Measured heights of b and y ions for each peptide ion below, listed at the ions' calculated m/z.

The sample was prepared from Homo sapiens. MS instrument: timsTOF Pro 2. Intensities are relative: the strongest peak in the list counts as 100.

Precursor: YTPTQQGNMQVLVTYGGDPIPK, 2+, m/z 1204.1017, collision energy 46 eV
244.166 100 y2
454.302 52 y4
569.329 40 y5
683.372 19 y7
719.336 19 b6
776.357 19 b7
947.483 74 y9
1046.552 48 y10
1149.499 43 b10
1159.636 43 y11
1248.568 38 b11
1517.803 17 y14

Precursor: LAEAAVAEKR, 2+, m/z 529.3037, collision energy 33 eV
303.214 48 y2
385.208 48 b4
503.294 55 y4
555.314 34 b6
602.362 86 y5
673.399 43 y6
744.436 53 y7
873.479 59 y8
944.516 100 y9

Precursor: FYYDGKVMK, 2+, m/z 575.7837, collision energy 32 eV
311.139 89 b2
505.317 24 y4
562.338 100 y5
677.365 53 y6
840.428 98 y7
873.414 71 b7

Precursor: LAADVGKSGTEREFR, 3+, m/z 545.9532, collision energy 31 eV
256.166 19 b3
322.187 23 y2
371.193 47 b4
447.725 66 y7++
451.230 21 y3
470.261 37 b5
491.241 9 y8++
555.289 31 y9++
583.799 98 y10++
593.315 35 b12++
607.331 16 y4
633.333 100 y11++
690.847 54 y12++
726.365 42 y13++
761.884 58 y14++
799.431 19 b9
837.421 19 y6
894.443 22 y7
900.479 8 b10
981.475 8 y8
1166.591 27 y10